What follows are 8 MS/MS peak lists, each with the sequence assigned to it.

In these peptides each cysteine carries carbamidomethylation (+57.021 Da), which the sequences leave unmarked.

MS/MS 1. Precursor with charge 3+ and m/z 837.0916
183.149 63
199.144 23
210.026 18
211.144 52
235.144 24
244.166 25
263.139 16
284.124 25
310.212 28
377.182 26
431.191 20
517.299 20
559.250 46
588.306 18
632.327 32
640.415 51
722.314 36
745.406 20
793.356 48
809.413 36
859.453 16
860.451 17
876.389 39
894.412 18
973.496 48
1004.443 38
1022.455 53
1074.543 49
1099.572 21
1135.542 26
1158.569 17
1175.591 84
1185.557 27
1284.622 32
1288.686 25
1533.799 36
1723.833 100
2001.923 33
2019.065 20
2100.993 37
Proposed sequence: VVPIVYDPNDIVCDHSEILSPK
Est. probability: 90%
Calculated mass: 2508.2570 Da
Bond coverage: 7 of 21
Neutral mass: 2508.253 Da
Ions assigned: 1723.833 y15, 2100.993 y18, 2001.923 y17, 1284.622 y11, 310.212 internal-VPI, 1185.557 y10, 244.166 y2, 199.144 b2, 588.306 internal-PIVYD
Apparently also in the isolation window: VVPGEFQYATQITTNNLDELQK, charge 3, m/z 836.76; its peaks: 517.299 y4, 632.327 y5, 745.406 y6, 859.453 y7, 973.496 y8, 1074.543 y9, 1175.591 y10

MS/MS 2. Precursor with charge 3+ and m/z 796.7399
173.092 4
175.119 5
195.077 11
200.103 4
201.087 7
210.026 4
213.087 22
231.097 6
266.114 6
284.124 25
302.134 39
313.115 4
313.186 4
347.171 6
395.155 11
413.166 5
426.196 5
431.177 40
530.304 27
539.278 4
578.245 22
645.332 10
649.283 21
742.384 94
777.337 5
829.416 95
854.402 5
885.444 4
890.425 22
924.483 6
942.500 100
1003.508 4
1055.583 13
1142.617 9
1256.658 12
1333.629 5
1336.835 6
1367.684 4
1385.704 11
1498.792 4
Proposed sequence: [+42.0106]-STAEFAQLLENSILSPDQNIR
Est. probability: 99%
Calculated mass: 2387.1969 Da
Bond coverage: 17 of 20
Neutral mass: 2387.198 Da
Ions assigned: 942.500 y8, 829.416 y7, 742.384 y6, 431.177 b4, 302.134 b3, 530.304 y4, 284.124 b3-H2O, 890.425 b8, 578.245 b5, 213.087 b2-H2O, 649.283 b6, 1055.583 y9, 1256.658 y11, 1385.704 y12, 645.332 y5, 1142.617 y10, 201.087 internal-AE, 231.097 b2, 924.483 y8-H2O, 347.171 internal-FAQ, 175.119 y1, 413.166 b4-H2O, 777.337 b7, 1333.629 b12, 1367.684 y12-H2O, 1003.508 b9, 1498.792 y13, 200.103 internal-AQ, 173.092 internal-TA, 313.186 internal-AQL

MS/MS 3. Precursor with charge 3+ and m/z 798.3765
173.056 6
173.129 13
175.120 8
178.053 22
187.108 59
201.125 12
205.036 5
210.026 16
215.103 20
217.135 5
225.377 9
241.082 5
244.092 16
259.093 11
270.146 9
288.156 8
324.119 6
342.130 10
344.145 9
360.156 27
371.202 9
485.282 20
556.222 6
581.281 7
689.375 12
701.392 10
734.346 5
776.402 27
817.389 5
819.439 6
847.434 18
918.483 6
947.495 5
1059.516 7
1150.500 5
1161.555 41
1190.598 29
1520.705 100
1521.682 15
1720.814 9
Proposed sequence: DVEETVSIPFDPSKDTFDHSK
Est. probability: 90%
Calculated mass: 2392.1071 Da
Bond coverage: 8 of 20
Neutral mass: 2392.108 Da
Ions assigned: 1520.705 y13, 187.108 a2, 1161.555 y10, 360.156 internal-PFD, 215.103 b2, 173.129 internal-TV-CO, 201.125 internal-TV, 259.093 internal-EE, 270.146 internal-TVS-H2O, 371.202 y3, 344.145 b3, 1720.814 y15, 288.156 internal-TVS, 581.281 y10²⁺, 556.222 b5-H2O, 241.082 internal-EE-H2O, 734.346 y6, 817.389 y14²⁺

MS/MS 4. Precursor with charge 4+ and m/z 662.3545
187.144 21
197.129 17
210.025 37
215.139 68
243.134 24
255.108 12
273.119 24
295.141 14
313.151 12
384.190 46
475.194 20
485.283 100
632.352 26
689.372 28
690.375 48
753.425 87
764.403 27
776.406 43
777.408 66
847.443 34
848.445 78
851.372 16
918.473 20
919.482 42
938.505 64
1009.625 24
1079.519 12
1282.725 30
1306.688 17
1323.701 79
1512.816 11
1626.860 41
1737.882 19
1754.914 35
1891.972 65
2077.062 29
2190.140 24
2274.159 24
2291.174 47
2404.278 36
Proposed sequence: ELITLNAHQNTETGDILGAQRPVR
Est. probability: 90%
Calculated mass: 2645.3885 Da
Bond coverage: 10 of 23
Neutral mass: 2645.389 Da
Ions assigned: 1323.701 prec²⁺, 215.139 a2, 1891.972 y17, 2291.174 y21, 1626.860 y15, 2404.278 y22, 1754.914 y16, 1282.725 y12, 2077.062 y19, 764.403 y21³⁺, 2274.159 y21-NH3, 2190.140 y20, 243.134 b2, 1009.625 y9, 1737.882 y16-NH3, 1512.816 y14

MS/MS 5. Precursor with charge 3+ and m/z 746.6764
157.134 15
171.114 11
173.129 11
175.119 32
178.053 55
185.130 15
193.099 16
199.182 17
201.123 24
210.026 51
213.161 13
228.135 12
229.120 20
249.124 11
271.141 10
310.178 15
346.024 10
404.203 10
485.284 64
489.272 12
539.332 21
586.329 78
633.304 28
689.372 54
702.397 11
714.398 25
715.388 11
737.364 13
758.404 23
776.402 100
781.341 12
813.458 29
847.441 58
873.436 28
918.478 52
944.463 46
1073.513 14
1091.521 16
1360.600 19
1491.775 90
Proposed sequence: GYDSTGIAIDGDEADSTFIYK
Est. probability: 90%
Calculated mass: 2237.0012 Da
Bond coverage: 6 of 20
Neutral mass: 2237.007 Da
Ions assigned: 944.463 y8, 873.436 y7, 758.404 y6, 1360.600 y12, 193.099 a2, 310.178 y2, 1073.513 y9

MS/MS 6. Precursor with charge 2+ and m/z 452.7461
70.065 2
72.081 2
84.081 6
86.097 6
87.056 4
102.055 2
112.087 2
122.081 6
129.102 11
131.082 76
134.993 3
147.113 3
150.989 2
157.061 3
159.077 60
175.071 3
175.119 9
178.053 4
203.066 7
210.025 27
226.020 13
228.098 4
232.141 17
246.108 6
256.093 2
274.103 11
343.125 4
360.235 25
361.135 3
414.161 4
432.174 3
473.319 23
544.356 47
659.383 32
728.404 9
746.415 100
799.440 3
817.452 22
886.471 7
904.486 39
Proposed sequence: SASDALKGR
Est. probability: 99%
Calculated mass: 903.4774 Da
Bond coverage: 8 of 8
Neutral mass: 903.478 Da
Ions assigned: 746.415 y7, 131.082 a2, 159.077 b2, 544.356 y5, 904.486 prec, 659.383 y6, 360.235 y3, 473.319 y4, 817.452 y8, 232.141 y2, 274.103 internal-ASD, 175.119 y1, 728.404 y7-H2O, 203.066 internal-SD, 86.097 immonium L/I, 246.108 b3, 84.081 immonium K-NH3, 343.125 b4-H2O, 414.161 b5-H2O, 228.098 b3-H2O, 799.440 y8-H2O, 175.071 internal-SD-CO, 361.135 b4, 432.174 b5, 112.087 immonium R-NH3, 256.093 internal-ASD-H2O

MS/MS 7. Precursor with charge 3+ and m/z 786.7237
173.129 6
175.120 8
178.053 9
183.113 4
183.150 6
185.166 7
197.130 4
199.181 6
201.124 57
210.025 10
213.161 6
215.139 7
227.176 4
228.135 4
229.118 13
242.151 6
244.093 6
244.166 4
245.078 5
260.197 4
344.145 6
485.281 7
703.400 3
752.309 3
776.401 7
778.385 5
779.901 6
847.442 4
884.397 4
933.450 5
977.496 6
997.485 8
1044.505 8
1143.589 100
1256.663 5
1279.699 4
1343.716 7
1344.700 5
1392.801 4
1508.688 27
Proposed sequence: DIDENSDLLSIPIDDEGKELK
Est. probability: 90%
Calculated mass: 2357.1486 Da
Bond coverage: 8 of 20
Neutral mass: 2357.149 Da
Ions assigned: 1143.589 y10, 201.124 a2, 229.118 b2, 1343.716 y12, 344.145 b3, 244.093 internal-EN, 199.181 internal-LL-CO, 245.078 internal-DE, 933.450 y8, 1256.663 y11, 260.197 y2, 227.176 internal-LL, 703.400 y6

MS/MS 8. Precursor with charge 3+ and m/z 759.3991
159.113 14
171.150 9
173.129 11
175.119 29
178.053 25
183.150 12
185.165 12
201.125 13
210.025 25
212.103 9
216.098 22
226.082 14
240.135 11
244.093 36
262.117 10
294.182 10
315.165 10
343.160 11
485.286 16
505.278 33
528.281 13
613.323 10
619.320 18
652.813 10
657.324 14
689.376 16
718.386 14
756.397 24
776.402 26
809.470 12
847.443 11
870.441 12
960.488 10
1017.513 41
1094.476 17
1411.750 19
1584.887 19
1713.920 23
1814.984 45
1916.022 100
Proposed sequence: SSSVTTELQRPSSVVVNPNFK
Est. probability: 90%
Calculated mass: 2275.1808 Da
Bond coverage: 8 of 20
Neutral mass: 2275.175 Da
Ions assigned: 1916.022 y17, 1814.984 y16, 244.093 b3-H2O, 505.278 y4, 1713.920 y15, 1584.887 y14, 619.320 y5, 718.386 y6, 343.160 b4-H2O, 294.182 y2

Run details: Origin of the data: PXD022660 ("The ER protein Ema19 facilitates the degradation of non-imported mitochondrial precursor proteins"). Organisms in this study: Chlamydomonas reinhardtii and Saccharomyces cerevisiae. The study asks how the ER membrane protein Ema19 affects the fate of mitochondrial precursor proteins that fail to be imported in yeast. Yeast grown in full glucose medium, glass-bead lysis, GFP-Trap pull-down, on-bead trypsin digest, C18 stage tips; 30 cm C18 column, 90 min gradient, Q Exactive HF, data-dependent top15 HCD. Proteins were subjected to digestion with trypsin. Acquired on Q Exactive HF. These are deconvoluted peaks, so an ion of higher charge, the precursor included, can appear at its 1+ m/z.